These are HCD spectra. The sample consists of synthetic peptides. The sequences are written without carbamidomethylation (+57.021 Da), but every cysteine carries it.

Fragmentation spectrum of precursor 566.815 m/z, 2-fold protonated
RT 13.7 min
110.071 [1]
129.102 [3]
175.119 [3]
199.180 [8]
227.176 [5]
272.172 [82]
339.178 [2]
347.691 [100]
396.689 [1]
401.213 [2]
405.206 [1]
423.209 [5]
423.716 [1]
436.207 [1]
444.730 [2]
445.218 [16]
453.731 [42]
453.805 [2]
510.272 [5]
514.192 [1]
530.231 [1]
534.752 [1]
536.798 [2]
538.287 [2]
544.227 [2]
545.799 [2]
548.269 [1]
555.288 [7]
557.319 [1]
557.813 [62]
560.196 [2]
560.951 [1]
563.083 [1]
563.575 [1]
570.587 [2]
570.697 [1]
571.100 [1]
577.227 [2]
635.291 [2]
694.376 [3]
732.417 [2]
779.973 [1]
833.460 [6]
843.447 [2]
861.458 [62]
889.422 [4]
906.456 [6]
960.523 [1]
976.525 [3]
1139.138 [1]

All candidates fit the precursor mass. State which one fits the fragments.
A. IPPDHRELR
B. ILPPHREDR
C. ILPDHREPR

C
Matching b and y ions: 3 for A, 6 for B and 13 for C.

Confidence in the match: 0.99
Ion assignments:
110.071: immonium H
175.119: y1
199.180: a2
227.176: b2
272.172: y2
339.178: y5-NH3++
347.691: y5++
396.689: y6-NH3++
401.213: y3
405.206: y6++
423.209: int HRE
444.730: y7-H2O++
445.218: y7-NH3++
453.731: y7++
510.272: y8++
557.319: y4
557.813: precursor-H2O++
635.291: int PDHRE
694.376: y5
732.417: b6
833.460: a7
843.447: b7-H2O
861.458: b7
889.422: y7-NH3
906.456: y7